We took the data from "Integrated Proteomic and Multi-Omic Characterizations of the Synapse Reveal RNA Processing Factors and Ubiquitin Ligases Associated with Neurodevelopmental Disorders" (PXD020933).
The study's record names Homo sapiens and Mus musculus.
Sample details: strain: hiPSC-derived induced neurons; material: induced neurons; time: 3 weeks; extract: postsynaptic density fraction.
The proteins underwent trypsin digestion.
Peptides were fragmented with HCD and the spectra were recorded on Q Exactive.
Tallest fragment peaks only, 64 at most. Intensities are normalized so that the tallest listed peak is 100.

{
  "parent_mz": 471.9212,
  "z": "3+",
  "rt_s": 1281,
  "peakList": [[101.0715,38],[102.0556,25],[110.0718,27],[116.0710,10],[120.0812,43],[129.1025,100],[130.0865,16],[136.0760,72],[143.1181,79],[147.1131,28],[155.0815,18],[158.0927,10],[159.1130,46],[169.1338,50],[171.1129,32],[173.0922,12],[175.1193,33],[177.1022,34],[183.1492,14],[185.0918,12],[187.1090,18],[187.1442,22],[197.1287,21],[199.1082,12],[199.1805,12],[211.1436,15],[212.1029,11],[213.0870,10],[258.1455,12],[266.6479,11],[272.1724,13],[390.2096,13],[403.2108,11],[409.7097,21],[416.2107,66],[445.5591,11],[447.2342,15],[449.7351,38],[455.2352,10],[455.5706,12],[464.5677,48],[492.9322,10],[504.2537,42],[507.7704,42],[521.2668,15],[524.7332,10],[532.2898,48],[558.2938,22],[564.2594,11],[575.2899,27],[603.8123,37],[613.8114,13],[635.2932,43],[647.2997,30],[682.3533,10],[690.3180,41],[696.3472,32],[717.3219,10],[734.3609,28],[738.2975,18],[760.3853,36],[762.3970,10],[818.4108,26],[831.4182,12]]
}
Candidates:
  GLQTPVKDAGGGTGR - 99%
Modified residues: none; Bonds covered: 10 of 14; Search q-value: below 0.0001; Source protein: Synemin (SYNM, O15061); Residues: 595-609; Taxon: Homo sapiens; Neutral mass: 1412.742 Da; Order not fixed by the main ion series: G1-L2, P5-V6, G12-G14
Assignments:
175.1193: y1 +R
390.2096: y4 +GTG
447.2342: y5 +G
504.2537: y6 +G
575.2899: y7 +A
690.3180: y8 +D
818.4108: y9 +K
409.7097: y9^2+
507.7704: y11^2+ +PV
558.2938: y12^2+ +T
171.1129: b2 +GL
158.0927: y1-NH3
613.8114: y13-NH3^2+
143.1181: a2
101.0715: immonium Q